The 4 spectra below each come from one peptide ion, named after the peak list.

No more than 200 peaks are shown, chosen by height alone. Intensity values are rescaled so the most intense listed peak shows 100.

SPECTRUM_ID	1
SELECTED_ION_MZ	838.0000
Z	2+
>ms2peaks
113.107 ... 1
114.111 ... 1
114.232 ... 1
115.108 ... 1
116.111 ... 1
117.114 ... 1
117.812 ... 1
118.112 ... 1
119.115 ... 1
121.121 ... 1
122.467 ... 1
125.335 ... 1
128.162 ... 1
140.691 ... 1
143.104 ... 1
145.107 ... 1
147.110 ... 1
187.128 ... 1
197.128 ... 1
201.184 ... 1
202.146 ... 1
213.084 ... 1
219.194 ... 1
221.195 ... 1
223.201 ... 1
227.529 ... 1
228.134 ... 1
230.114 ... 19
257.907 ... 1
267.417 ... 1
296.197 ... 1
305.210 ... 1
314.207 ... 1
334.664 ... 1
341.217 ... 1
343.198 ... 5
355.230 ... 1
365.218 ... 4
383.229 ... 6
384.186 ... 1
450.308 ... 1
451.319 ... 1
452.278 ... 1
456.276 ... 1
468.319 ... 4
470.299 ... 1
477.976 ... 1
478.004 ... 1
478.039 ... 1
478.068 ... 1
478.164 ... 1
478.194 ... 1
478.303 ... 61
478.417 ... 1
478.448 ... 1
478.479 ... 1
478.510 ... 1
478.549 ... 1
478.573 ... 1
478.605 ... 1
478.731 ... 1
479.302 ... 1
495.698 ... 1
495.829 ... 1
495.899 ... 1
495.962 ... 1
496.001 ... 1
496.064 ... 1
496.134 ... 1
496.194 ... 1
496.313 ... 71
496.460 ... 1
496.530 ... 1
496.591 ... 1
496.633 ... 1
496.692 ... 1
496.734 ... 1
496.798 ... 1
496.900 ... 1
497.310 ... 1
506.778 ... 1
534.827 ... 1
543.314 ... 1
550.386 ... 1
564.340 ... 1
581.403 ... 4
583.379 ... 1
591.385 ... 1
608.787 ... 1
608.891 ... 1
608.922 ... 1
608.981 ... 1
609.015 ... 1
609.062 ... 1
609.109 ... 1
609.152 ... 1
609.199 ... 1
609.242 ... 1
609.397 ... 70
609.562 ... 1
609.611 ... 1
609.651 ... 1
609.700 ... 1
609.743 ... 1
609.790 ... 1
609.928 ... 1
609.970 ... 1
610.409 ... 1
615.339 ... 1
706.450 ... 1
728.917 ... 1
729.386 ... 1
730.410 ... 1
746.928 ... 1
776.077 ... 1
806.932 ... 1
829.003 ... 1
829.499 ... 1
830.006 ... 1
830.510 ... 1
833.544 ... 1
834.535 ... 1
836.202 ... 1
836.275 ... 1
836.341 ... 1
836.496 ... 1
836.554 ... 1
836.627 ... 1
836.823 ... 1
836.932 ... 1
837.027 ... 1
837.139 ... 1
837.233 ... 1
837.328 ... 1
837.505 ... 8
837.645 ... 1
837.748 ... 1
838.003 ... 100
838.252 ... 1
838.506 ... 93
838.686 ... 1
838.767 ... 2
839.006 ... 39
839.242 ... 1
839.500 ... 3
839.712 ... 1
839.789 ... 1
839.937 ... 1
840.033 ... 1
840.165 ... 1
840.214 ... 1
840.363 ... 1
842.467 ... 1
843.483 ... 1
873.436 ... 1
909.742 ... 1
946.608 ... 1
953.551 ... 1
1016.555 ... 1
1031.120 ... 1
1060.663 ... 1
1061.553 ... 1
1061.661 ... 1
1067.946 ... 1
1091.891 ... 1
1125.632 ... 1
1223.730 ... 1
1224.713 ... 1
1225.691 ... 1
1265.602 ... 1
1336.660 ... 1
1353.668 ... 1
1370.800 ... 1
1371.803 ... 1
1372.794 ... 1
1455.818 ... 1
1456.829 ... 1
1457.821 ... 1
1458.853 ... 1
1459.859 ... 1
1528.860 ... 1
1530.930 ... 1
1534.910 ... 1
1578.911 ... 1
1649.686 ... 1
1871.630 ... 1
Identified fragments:
- 451.319: y1 +K[iTRAQ8plex]
- 550.386: y2 +V
- 833.544: y5 +PSV
- 946.608: y6 +L
- 1060.663: y7 +N
- 1223.730: y8 +Y
- 452.278: b1 +[iTRAQ8plex]-F
- 615.339: b2 +Y
- 729.386: b3 +N
- 842.467: b4 +L
- 1125.632: b7 +PSV
- 1224.713: b8 +V
- 829.003: p-H2O++
- 829.499: p-NH3++
- 838.003: p++
- 305.210: whole tag
- 113.107: tag reporter
- 114.111: tag reporter
- 115.108: tag reporter
- 116.111: tag reporter
- 117.114: tag reporter
- 118.112: tag reporter
- 119.115: tag reporter
- 121.121: tag reporter
- 830.006: p-NH3++ iso1
- 830.510: p-NH3++ iso2
- 838.506: p++ iso1
- 839.006: p++ iso2
- 839.500: p++ iso3
- 1061.661: y7 iso1
Best hit: [iTRAQ8plex]-FYNLPSVVK[iTRAQ8plex], high, 90%
Cleavages seen: 6 of 8; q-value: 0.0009

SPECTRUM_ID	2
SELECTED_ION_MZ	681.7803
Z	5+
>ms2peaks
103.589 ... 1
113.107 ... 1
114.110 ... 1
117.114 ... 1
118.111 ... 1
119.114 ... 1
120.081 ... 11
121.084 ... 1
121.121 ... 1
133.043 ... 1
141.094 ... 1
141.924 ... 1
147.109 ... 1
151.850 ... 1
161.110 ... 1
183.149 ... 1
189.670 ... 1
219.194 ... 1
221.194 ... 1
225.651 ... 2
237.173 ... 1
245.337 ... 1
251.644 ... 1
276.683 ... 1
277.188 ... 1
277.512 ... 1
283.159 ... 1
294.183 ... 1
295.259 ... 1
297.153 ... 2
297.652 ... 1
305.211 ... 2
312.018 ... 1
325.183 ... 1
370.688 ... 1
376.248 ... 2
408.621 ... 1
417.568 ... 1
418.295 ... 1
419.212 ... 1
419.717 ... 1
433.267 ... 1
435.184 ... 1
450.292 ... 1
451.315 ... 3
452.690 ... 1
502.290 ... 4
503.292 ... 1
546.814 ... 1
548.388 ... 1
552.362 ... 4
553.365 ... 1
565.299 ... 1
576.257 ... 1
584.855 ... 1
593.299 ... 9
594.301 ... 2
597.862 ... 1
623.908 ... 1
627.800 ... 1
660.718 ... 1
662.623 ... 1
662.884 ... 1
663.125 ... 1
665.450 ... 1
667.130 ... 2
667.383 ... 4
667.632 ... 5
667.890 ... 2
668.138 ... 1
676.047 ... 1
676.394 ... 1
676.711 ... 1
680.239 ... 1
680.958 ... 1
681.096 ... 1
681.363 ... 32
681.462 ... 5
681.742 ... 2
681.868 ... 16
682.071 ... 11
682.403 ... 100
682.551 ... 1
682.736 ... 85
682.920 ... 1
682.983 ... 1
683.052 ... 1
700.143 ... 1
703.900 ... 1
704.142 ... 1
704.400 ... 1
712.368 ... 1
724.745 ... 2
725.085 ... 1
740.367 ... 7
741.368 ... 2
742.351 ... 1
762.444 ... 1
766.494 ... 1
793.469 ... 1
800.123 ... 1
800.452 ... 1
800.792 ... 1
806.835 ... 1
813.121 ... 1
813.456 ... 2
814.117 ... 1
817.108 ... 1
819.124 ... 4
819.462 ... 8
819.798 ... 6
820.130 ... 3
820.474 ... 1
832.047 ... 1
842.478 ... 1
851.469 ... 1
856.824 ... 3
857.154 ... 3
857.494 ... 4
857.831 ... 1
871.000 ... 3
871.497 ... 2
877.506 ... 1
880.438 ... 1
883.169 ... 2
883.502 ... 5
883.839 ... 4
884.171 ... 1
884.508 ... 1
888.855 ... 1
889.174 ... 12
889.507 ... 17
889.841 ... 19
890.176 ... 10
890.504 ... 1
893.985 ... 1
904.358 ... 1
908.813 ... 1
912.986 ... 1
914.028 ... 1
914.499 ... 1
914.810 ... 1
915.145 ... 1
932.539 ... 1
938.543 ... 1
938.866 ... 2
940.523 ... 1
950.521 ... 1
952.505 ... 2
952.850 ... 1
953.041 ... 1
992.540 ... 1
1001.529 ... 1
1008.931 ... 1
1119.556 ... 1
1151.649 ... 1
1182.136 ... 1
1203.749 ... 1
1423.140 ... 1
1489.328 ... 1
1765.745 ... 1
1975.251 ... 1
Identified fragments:
- 451.315: y1 +K[iTRAQ8plex]
- 552.362: y2 +T
- 276.683: y2++
- 665.450: y3 +L
- 766.494: y4 +T
- 546.814: y7++ +PND
- 800.123: y15+++
- 819.124: y16+++ +G
- 856.824: y17+++ +L
- 889.174: y18+++ +P
- 376.248: b1 +[iTRAQ8plex]-A
- 433.267: b2 +G
- 593.299: b3 +C[Carbamidomethyl]
- 740.367: b4 +F
- 950.521: b6 +PL
- 565.299: a3
- 712.368: a4
- 133.043: imm. C(cam)
- 305.211: whole tag
- 113.107: tag reporter
- 114.110: tag reporter
- 117.114: tag reporter
- 118.111: tag reporter
- 119.114: tag reporter
- 121.121: tag reporter
- 553.365: y2 iso1
- 594.301: b3 iso1
- 741.368: b4 iso1
- 800.452: y15+++ iso1
- 800.792: y15+++ iso2
- 819.462: y16+++ iso1
- 819.798: y16+++ iso2
- 820.130: y16+++ iso3
- 857.154: y17+++ iso1
- 857.494: y17+++ iso2
- 857.831: y17+++ iso3
- 889.507: y18+++ iso1
- 889.841: y18+++ iso2
- 890.176: y18+++ iso3
Best hit: [iTRAQ8plex]-AGC[Carbamidomethyl]FPLGNLTRPYK[iTRAQ8plex]EPNDTLTK[iTRAQ8plex], very high, 99%
Cleavages seen: 12 of 21; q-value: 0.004

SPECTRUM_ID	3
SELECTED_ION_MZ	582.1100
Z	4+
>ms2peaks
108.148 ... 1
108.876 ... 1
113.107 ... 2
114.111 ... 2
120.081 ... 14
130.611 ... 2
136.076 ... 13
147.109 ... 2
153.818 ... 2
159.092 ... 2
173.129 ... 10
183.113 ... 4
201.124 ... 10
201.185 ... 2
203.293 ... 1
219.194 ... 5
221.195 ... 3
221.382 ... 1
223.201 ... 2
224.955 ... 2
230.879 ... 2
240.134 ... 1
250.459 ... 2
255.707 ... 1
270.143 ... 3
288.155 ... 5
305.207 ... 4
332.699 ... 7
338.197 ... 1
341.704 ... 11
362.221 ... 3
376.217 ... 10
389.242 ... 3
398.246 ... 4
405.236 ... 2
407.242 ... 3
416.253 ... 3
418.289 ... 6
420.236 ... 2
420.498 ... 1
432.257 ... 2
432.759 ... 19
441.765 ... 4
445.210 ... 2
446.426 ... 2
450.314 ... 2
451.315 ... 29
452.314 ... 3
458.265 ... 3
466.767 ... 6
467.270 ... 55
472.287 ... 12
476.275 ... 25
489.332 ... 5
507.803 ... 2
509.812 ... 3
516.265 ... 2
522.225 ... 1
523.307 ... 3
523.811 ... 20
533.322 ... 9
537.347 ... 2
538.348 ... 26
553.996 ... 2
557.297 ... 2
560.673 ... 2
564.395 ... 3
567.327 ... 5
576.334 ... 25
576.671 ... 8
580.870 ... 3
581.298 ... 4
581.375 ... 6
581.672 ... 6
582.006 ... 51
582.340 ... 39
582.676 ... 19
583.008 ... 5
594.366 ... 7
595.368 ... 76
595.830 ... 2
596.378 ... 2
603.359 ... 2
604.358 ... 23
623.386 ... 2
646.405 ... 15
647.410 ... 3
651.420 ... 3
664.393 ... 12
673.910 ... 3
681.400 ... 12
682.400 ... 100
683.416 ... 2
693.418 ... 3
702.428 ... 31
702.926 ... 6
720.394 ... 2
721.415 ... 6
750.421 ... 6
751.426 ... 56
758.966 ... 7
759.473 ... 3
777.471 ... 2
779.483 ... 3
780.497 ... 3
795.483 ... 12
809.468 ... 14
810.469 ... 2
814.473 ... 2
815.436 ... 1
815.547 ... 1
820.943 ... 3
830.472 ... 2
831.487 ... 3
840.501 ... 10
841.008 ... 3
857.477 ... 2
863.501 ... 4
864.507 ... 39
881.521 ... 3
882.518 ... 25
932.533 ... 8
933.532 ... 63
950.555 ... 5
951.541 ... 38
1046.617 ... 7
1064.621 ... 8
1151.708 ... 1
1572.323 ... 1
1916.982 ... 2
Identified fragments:
- 472.287: y4
- 623.386: y8++
- 673.910: y9++ +T
- 702.428: y10++ +G
- 758.966: y11++ +I
- 840.501: y12++ +Y
- 560.673: y12+++
- 420.236: b1 +[iTRAQ8plex]-D
- 533.322: b2 +L
- 646.405: b3 +L
- 809.468: b4 +Y
- 814.473: b9++
- 693.418: y10-H2O++
- 831.487: y12-H2O++
- 136.076: imm. Y
- 113.107: tag reporter
- 114.111: tag reporter
- 647.410: b3 iso1
- 702.926: y10++ iso1
- 759.473: y11++ iso1
- 810.469: b4 iso1
- 841.008: y12++ iso1
Best hit: [iTRAQ8plex]-DLLYIGTDK[iTRAQ8plex]LLPISR, high, 90%
Cleavages seen: 9 of 14; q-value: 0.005

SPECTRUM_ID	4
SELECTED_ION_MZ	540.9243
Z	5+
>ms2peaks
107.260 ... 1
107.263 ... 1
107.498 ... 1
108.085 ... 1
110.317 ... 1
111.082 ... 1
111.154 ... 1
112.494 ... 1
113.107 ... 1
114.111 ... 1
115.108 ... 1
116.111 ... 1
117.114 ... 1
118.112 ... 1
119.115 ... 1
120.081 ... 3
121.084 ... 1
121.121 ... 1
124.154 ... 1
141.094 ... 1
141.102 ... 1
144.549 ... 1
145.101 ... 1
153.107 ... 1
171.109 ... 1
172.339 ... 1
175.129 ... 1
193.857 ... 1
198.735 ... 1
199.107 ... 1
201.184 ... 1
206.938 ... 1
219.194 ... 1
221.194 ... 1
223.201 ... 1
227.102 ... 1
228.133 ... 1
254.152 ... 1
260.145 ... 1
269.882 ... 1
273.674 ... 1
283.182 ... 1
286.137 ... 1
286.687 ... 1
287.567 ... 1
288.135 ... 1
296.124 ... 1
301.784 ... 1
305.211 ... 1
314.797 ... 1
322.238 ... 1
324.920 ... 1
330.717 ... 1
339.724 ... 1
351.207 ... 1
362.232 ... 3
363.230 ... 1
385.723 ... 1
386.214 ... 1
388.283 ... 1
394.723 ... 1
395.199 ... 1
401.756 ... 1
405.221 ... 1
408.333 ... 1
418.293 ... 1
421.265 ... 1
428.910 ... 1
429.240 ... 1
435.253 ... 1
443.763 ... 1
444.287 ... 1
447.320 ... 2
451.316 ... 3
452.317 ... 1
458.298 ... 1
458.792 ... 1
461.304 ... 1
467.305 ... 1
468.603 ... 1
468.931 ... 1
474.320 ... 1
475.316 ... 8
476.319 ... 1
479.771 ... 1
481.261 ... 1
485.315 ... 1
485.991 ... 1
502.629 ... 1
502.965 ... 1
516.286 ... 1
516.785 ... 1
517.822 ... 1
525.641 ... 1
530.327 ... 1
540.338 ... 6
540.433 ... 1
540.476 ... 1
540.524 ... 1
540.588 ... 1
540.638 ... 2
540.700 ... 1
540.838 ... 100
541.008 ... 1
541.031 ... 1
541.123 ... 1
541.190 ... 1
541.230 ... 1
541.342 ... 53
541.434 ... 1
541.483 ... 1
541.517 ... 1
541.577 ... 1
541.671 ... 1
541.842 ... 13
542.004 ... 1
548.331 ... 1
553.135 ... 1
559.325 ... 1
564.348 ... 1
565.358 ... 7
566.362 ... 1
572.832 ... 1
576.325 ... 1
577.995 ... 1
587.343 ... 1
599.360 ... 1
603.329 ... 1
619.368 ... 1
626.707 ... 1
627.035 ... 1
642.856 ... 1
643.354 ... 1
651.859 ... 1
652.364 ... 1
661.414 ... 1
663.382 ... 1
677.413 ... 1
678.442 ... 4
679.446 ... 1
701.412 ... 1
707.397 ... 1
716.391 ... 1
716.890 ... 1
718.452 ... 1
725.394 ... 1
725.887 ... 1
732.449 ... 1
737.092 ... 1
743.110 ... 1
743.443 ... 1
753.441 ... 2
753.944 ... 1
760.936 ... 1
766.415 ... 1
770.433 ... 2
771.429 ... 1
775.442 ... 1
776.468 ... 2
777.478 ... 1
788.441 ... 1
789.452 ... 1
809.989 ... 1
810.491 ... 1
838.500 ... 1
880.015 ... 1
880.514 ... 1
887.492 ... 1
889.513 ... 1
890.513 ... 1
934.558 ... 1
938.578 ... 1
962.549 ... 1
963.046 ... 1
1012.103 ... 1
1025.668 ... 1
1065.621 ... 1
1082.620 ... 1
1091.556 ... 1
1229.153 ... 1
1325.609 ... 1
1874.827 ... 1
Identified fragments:
- 451.316: y1 +K[iTRAQ8plex]
- 565.358: y2 +N
- 283.182: y2++
- 678.442: y3 +L
- 339.724: y3++
- 362.232: b1 +[iTRAQ8plex]-G
- 475.316: b2 +L
- 701.412: b4 +PE
- 788.441: b5 +S
- 753.441: b9++
- 809.989: b10++ +I
- 838.500: b11++ +G
- 962.549: b13++ +TF
- 548.331: y2-NH3
- 661.414: y3-NH3
- 1065.621: y7-NH3
- 770.433: b5-H2O
- 880.015: b12-H2O++
- 447.320: a2
- 199.107: int. PE-CO
- 227.102: int. PE
- 228.133: int. LN
- 286.137: int. VAD
- 619.368: int. ADK[iTRAQ8plex]
- 732.449: int. ADK[iTRAQ8plex]I
- 305.211: whole tag
- 113.107: tag reporter
- 114.111: tag reporter
- 115.108: tag reporter
- 116.111: tag reporter
- 117.114: tag reporter
- 118.112: tag reporter
- 119.115: tag reporter
- 121.121: tag reporter
- 452.317: y1 iso1
- 476.319: b2 iso1
- 566.362: y2 iso1
- 679.446: y3 iso1
- 753.944: b9++ iso1
- 810.491: b10++ iso1
- 880.514: b12-H2O++ iso1
- 963.046: b13++ iso1
Best hit: [iTRAQ8plex]-GLPESVADK[iTRAQ8plex]IGTFVLNK[iTRAQ8plex], very high, 99%
Cleavages seen: 11 of 16; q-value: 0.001

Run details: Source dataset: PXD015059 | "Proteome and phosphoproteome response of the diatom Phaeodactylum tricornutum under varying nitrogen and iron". Taxonomy: Phaeodactylum tricornutum. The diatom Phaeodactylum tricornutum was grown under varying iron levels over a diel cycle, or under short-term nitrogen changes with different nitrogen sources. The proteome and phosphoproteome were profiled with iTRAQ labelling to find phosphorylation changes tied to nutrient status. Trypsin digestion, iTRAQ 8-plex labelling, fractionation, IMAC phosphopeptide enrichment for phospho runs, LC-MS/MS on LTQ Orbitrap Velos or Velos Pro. Digest: trypsin. Instrument | LTQ Orbitrap Velos.